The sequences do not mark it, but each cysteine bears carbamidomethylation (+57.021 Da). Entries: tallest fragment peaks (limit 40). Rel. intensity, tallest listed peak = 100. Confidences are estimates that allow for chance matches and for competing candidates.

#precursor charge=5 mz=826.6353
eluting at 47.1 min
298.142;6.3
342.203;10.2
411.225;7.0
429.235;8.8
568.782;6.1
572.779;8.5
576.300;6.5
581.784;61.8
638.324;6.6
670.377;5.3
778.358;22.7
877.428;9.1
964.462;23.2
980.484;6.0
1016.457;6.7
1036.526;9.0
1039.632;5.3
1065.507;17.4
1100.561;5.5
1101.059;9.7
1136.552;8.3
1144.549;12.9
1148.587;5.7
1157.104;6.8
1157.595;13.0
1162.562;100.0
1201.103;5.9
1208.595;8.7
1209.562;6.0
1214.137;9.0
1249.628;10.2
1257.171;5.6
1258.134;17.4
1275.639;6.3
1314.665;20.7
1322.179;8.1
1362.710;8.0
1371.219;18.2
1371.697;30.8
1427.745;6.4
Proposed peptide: LLDSLQLNAQHTVATPVNWRPGDDVIIPTSVSDDDAKK
Confidence: strong
Modified residues: none | Calculated mass: 4128.1128 Da | Explained intensity: 62% | Bond coverage: 10 of 37 | Neutral mass: 4128.140 Da | Residues the ladder does not order: L1-D3, L5-Q6, L7-I26, S32-D33, D34-K38
Assigned peaks: 342.203 b(3); 411.225 b(4)-H2O; 429.235 b(4); 572.779 y(11)-H2O++; 576.300 y(5); 581.784 y(11)++; 638.324 y(12)++; 670.377 b(6); 778.358 y(7); 877.428 y(8); 964.462 y(9); 1065.507 y(10); 1144.549 y(11)-H2O; 1162.562 y(11); 1275.639 y(12); 1371.697 y(13)-NH3; 1427.745 b(26)++

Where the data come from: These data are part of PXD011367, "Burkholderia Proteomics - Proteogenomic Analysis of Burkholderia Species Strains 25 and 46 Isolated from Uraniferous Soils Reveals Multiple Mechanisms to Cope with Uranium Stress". This one is from Burkholderia sp. H5.7(2011). Sample conditions: strain: SRS-46; genome: SAMN08567954; material: cells; treatment: untreated (no uranium); dose: 0 µM uranium; time: 1 day; medium: 4 M medium with 0.04% yeast extract. Protease: trypsin. Measurements were performed with Q Exactive as the instrument.